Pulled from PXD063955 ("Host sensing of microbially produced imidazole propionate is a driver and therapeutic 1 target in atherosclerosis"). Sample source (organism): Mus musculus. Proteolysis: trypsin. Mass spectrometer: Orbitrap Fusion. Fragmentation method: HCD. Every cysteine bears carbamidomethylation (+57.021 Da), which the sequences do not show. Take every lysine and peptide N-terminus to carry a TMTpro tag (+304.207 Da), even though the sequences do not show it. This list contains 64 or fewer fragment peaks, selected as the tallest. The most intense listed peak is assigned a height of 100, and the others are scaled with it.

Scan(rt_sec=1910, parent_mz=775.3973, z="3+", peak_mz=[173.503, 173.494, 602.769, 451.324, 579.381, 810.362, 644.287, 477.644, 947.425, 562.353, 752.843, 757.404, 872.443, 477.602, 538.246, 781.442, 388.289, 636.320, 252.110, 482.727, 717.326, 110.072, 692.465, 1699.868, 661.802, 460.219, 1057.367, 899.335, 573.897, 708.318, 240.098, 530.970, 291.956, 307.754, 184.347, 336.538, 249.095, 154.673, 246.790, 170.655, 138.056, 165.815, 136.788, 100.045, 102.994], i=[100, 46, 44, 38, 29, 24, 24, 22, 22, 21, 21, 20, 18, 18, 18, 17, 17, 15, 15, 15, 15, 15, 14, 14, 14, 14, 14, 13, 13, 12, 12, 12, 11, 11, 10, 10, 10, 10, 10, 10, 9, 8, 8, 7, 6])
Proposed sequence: ECTDHQETQAQLQK
Est. probability: 99%
Modifications: only the fixed ones; Molecular formula: C84[13C]14H160N24[15N]4O34S; Share of listed intensity explained: 36%; Backbone bonds with an ion: 9 of 13; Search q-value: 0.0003; Protein: Protein diaphanous homolog 3 (Diaph3, Q9Z207); Measured neutral mass: 2323.170 Da; Residues whose order the peaks leave open: E1-D4, T8-Q9
Identified fragments: imm H (110.072), y1 (451.324), b6++ (538.246), y2-NH3 (562.353), y2 (579.381), b7++ (602.769), b8-H2O++ (644.287), y3 (692.465), b9-H2O++ (708.318), b9++ (717.326), b10++ (752.843), b4 (810.362), b5 (947.425)